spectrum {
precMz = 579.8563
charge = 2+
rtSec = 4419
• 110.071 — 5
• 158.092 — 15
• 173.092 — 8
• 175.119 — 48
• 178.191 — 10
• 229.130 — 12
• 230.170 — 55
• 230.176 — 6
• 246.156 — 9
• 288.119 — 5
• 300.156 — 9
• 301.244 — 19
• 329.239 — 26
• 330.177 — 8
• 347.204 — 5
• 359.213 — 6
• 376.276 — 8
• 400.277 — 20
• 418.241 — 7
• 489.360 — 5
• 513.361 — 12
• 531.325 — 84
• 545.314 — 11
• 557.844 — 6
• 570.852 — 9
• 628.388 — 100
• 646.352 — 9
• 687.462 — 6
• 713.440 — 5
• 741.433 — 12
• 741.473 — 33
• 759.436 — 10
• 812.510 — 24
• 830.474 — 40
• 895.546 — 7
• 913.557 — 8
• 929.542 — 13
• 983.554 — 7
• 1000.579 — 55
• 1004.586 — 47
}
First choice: (+229.16)-VALDLATAR
Posterior probability: 99%
Formula: C48[13C]4H92N13[15N]O15 | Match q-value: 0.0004 | Protein: Collagen alpha-1(XXVIII) chain (COL28A1, Q2UY09) | Precursor neutral mass: 1157.698 Da
Annotated peaks: 175.119: y1+; 246.156: y2+; 347.204: y3+; 418.241: y4+; 531.325: y5+; 646.352: y6+; 759.436: y7+; 830.474: y8+; 329.239: b1+; 400.277: b2+; 513.361: b3+; 628.388: b4+; 741.473: b5+; 812.510: b6+; 913.557: b7+; 158.092: y1-NH3+; 229.130: y2-NH3+; 330.177: y3-NH3+; 741.433: y7-H2O+; 895.546: b7-H2O+; 301.244: a1+; 570.852: prec-H2O++; 173.092: internal AT; 300.156: internal ALD; 230.170: cleaved tag

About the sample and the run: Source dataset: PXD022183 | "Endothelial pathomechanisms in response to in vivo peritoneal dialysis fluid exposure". The sample under study is from Homo sapiens. Cleaved with trypsin. Mass spectrometer Q Exactive, fragmentation HCD.